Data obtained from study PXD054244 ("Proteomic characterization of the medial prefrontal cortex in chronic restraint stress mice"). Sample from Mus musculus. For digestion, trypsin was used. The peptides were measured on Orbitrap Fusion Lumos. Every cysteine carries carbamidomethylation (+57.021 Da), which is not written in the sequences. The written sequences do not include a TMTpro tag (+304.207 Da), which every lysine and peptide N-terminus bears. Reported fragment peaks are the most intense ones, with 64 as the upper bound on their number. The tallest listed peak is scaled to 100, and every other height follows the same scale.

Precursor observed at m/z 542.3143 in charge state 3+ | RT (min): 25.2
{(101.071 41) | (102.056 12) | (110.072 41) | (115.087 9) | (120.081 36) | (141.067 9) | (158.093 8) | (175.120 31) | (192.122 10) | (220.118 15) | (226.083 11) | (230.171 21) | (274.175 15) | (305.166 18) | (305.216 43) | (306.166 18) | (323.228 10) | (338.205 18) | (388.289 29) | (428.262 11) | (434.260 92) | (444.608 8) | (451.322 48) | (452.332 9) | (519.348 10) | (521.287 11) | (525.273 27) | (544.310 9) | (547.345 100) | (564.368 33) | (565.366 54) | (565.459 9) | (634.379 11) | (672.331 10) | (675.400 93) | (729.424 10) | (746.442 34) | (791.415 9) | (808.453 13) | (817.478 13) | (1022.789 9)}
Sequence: ELQAANENK (firm)
PTMs: only the fixed ones | Chemical formula: C57[13C]14H119N15[15N]4O23 | Calculated monoisotopic mass: 1623.9077 Da | Mass error: +8.2 ppm | Cleavages seen: 7 of 8 | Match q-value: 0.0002 | Source protein: Switch-associated protein 70 (Swap70, Q6A028) | Residues: 343-351 | Protein's organism: Mus musculus
Assigned peaks: 101.071 (Q immonium); 102.056 (E immonium); 305.216 (intact tag); 434.260 (b1); 451.322 (y1); 519.348 (a2); 547.345 (b2); 565.366 (y2); 675.400 (b3); 746.442 (b4); 808.453 (y4); 817.478 (b5)